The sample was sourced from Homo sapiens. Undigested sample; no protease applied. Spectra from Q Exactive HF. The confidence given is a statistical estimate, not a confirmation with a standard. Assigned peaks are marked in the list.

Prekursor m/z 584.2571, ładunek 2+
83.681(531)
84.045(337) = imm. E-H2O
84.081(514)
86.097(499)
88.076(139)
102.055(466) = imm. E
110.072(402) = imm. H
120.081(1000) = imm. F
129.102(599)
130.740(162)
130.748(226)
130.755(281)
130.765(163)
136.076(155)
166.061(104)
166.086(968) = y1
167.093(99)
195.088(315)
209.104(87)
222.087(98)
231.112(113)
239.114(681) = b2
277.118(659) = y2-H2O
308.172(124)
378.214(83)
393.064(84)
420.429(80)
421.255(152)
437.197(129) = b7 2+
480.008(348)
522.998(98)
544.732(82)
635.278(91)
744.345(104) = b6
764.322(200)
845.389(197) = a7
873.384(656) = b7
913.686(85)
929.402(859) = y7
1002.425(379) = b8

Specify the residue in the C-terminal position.
Phenylalanine, symbol F.

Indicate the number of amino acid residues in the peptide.
The peptide has 9 residues.

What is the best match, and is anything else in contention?
THDRSFEEF (99%)

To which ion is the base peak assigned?
For m/z 120.081, the assignment is imm. F: the immonium ion of phenylalanine.

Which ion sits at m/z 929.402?
The identity of the m/z 929.402 peak is y7: the last 7 residues (DRSFEEF), charge 1+.

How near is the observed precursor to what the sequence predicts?
The calculated m/z equals 584.2569; accordingly, the error equals +0.3 ppm.